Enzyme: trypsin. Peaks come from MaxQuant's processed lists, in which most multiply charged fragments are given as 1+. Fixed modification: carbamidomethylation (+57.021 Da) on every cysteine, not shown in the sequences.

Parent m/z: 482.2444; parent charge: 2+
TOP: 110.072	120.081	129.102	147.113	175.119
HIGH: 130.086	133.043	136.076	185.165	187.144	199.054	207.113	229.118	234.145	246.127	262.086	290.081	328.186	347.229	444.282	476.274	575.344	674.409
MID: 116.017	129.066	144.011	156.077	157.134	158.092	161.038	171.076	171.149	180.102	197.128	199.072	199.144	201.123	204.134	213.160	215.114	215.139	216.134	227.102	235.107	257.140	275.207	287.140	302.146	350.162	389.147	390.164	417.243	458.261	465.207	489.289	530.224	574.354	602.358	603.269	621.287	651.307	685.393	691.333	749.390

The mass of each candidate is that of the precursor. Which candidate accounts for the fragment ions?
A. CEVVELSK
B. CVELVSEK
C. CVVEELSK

(A)
A count of matched b and y ions gives 8 for A, 3 for B and 4 for C.

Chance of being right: 99%
Fragment assignments: 129.102 y1-H2O+, 130.086 y1-NH3+, 133.043 a1+, 147.113 y1+, 216.134 y2-H2O+, 234.145 y2+, 262.086 a2+, 290.081 b2+, 328.186 int EVV, 347.229 y3+, 389.147 b3+, 458.261 y4-H2O+, 476.274 y4+, 575.344 y5+, 674.409 y6+